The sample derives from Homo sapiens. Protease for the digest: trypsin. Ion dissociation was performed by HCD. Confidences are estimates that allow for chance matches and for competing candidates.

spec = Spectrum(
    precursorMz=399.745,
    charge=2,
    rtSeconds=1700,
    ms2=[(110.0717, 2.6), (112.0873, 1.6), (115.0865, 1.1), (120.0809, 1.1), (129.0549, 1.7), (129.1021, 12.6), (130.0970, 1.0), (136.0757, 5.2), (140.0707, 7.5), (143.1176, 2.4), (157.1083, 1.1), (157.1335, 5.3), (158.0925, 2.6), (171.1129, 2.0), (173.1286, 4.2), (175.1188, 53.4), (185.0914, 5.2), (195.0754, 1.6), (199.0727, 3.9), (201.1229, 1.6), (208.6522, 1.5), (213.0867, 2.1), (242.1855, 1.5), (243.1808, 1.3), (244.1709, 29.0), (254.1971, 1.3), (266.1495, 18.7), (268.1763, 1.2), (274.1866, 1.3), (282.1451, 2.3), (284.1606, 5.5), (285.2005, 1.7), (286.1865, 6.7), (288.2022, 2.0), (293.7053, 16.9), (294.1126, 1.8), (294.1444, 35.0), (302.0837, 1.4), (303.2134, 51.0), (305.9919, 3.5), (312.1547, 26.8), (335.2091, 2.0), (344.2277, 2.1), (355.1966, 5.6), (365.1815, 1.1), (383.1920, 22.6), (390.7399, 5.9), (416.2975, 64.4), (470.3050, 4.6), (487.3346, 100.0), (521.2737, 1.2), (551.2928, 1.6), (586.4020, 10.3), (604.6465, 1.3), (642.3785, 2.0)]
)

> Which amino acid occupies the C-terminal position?
R, that is, arginine.

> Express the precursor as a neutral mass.
(m/z − 1.00728) × 2 = 797.475 Da.

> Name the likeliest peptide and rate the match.
[-17.0265]-QTVALKR 99%

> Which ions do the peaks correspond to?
{"487.33": "y4", "416.30": "y3", "175.12": "y1", "303.21": "y2", "294.14": "b3-18", "244.17": "y4^2", "312.15": "b3", "383.19": "b4", "293.71": "y5^2", "586.40": "y5", "286.19": "y2-17", "390.74": "prec-18^2", "355.20": "a4", "284.16": "a3", "185.09": "a2", "470.31": "y4-17", "173.13": "internal TV-28", "158.09": "y1-17", "143.12": "internal VA-28", "213.09": "b2", "344.23": "y6^2", "171.11": "internal VA", "285.20": "y2-18", "201.12": "internal TV", "195.08": "b2-18", "112.09": "imm R-17", "242.19": "internal LK", "157.11": "y1-18", "365.18": "b4-18"}

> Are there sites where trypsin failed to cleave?
Count: 1. Location: after K6.

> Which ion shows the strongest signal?
Peak at m/z 487.3346, assigned y4: the last 4 residues (ALKR), charge 1+.

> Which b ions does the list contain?
b2, b3 and b4.

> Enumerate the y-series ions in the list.
y1, y2, y3, y4, y5 and y6.